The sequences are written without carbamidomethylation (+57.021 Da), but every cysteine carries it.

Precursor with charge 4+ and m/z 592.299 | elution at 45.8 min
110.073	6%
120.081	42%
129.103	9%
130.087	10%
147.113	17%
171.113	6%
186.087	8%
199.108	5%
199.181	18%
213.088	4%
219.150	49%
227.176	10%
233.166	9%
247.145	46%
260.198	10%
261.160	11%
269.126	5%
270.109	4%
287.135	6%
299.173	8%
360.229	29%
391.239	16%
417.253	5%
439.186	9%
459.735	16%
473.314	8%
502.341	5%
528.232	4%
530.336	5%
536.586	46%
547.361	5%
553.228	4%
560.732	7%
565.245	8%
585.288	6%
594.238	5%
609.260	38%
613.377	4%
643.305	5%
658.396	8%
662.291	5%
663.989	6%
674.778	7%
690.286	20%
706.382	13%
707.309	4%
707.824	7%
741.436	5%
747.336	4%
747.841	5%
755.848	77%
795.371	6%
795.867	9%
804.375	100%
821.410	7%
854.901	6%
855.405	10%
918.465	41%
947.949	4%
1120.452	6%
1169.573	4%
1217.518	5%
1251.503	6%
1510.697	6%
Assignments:
- 147.11: y1+ +K
- 260.20: y2+ +L
- 391.24: y3+ +M
- 706.38: y6+ +LSD
- 821.41: y7+ +D
- 918.47: y8+ +P
- 459.74: y8++
- 1169.57: y10+ +NH
- 585.29: y10++
- 1510.70: y13+ +PED
- 755.85: y13++
- 804.38: y14++ +P
- 536.59: y14+++
- 854.90: y15++ +T
- 247.15: b2+ +VF
- 360.23: b3+ +L
- 473.31: b4+ +L
- 530.34: b5+ +G
- 658.40: b6+ +Q
- 129.10: y1-H2O+
- 130.09: y1-NH3+
- 747.34: y13-NH3++
- 795.37: y14-H2O++
- 795.87: y14-NH3++
- 741.44: b7-H2O+
- 219.15: a2+
- 502.34: a5+
- 171.11: int LG
- 186.09: int GQ
- 199.11: int TP
- 199.18: int LL-CO
- 213.09: int PD
- 227.18: int LL
- 233.17: int FL-CO
- 261.16: int FL
- 269.13: int GQT-H2O
- 287.14: int GQT
- 299.17: int LGQ
- 439.19: int PPED
- 528.23: int PDLSD
- 553.23: int PPEDN
- 690.29: int PPEDNH
- 110.07: imm. H
- 120.08: imm. F
- 747.84: y13-NH3++ isotope
- 855.41: y15++ isotope
Best match: VFLLGQTPPEDNHPDLSDMLK
Estimated probability: 99%
Mods: none | Molecular formula: C105H164N26O34S | Theoretical neutral mass: 2365.1624 Da | Taxon: Homo sapiens | Precursor neutral mass: 2365.167 Da | Residues the ladder does not order: V1-F2, P9-D11, N12-H13, L16-D18

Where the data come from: Source organism: Homo sapiens. Digest: trypsin. Peptides were fragmented with HCD.